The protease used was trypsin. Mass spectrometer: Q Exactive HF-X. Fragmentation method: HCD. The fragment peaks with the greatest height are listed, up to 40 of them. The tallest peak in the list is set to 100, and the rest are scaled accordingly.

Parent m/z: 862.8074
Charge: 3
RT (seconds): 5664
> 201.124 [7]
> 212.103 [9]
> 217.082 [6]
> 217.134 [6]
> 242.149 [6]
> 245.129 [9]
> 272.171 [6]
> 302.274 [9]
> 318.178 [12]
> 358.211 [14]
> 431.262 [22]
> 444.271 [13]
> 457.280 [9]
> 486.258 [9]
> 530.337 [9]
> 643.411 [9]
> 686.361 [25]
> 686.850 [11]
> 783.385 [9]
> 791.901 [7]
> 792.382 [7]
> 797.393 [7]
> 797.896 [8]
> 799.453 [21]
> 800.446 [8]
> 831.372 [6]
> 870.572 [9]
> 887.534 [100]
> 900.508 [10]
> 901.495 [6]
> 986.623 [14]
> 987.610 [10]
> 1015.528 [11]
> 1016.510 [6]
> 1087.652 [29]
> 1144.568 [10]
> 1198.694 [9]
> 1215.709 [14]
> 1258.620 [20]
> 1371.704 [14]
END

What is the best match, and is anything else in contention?
KELDSLLTDENLQTVPFLVLGNK - 99%

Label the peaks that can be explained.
{"318.18": "y3", "431.26": "y4", "530.34": "y5", "643.41": "y6", "887.53": "y8", "444.27": "y8++", "1087.65": "y10", "1215.71": "y11", "486.26": "b4", "686.36": "b6", "799.45": "b7", "900.51": "b8", "1015.53": "b9", "1144.57": "b10", "1258.62": "b11", "1371.70": "b12", "1198.69": "y11-NH3", "791.90": "b14-H2O++", "792.38": "b14-NH3++", "201.12": "int(SL)", "217.08": "int(TD)", "217.13": "int(PF-CO)", "242.15": "int(LQ)", "245.13": "int(PF)", "358.21": "int(PFL)", "457.28": "int(VPFL)"}

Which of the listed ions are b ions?
b4, b6, b7, b8, b9, b10, b11 and b12.

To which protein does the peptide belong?
Sar1A, Ras superfamily GTPase (Sar1A, D7FXN4), residues 108 to 130.